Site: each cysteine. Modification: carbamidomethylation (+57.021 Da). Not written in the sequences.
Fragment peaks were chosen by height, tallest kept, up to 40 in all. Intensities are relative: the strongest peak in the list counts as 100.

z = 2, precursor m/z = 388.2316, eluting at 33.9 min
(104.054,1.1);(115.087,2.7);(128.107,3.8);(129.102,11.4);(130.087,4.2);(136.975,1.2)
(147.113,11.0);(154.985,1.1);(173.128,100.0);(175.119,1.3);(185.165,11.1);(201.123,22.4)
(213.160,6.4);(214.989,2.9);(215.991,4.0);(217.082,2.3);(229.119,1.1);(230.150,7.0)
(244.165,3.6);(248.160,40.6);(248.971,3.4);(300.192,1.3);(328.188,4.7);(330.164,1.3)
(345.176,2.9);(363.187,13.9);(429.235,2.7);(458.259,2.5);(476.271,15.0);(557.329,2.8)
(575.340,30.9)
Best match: SLVLDTK
Probability: 99%
PTMs: none; Chemical formula: C34H62N8O12; Calculated monoisotopic mass: 774.4487 Da; Intensity explained: 92%; Cleavages seen: 5 of 6; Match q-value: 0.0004; Species: Homo sapiens
Annotation: 173.128 -> a2 | 248.160 -> y2 | 575.340 -> y5 | 201.123 -> b2 | 476.271 -> y4 | 363.187 -> y3 | 129.102 -> y1-H2O | 185.165 -> LV-CO internal | 147.113 -> y1 | 230.150 -> y2-H2O | 213.160 -> LV internal | 328.188 -> VLD internal | 130.087 -> y1-NH3 | 345.176 -> y3-H2O | 557.329 -> y5-H2O | 429.235 -> VLDT internal | 458.259 -> y4-H2O | 217.082 -> DT internal | 330.164 -> LDT internal | 300.192 -> b3 | 229.119 -> LD internal

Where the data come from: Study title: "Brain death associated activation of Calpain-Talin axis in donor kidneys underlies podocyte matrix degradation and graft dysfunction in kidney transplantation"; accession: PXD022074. Sample species: Homo sapiens. The sample: run type: fraction series; material: kidney cortex biopsy, pooled; fraction: gel slice 11. The protease here was trypsin. Acquisition was done on Q Exactive HF.